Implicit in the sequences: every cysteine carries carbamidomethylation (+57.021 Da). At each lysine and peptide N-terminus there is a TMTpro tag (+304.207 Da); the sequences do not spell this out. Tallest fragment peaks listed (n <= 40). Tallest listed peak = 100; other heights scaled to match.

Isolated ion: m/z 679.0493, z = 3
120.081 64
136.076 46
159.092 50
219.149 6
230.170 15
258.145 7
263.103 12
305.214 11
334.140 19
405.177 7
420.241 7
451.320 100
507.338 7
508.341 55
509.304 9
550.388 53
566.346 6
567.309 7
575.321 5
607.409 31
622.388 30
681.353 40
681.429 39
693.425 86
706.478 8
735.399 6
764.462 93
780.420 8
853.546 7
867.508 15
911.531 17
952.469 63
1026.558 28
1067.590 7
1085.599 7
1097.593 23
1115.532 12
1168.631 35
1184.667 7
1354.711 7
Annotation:
y1 +K	451.320
y2 +V	550.388
y3 +M	681.429
y4 +W	867.508
b2 +GF	509.304
b3 +L	622.388
b4 +A	693.425
b5 +A	764.462
b6 +F	911.531
b7 +D	1026.558
b8 +A	1097.593
b9 +A	1168.631
b10 +W	1354.711
internal FD	263.103
internal AFD	334.140
internal AAFD	405.177
immonium F	120.081
immonium W	159.092
cleaved tag	305.214
Best match: GFLAAFDAAWMVK
Probability correct: 99%
PTMs: only the fixed ones; Chemical formula: C85[13C]14H149N17[15N]4O22S; Theoretical neutral mass: 2034.1258 Da; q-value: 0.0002; From protein: [F-actin]-monooxygenase MICAL1 (Mical1, D3ZBP4); Location: 409-421; Species: Rattus norvegicus; Precursor neutral mass: 2034.126 Da; Order not shown by the fragments: G1-F2

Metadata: Taxon: Rattus norvegicus. Proteins were cut into peptides with trypsin. Spectra from Q Exactive HF.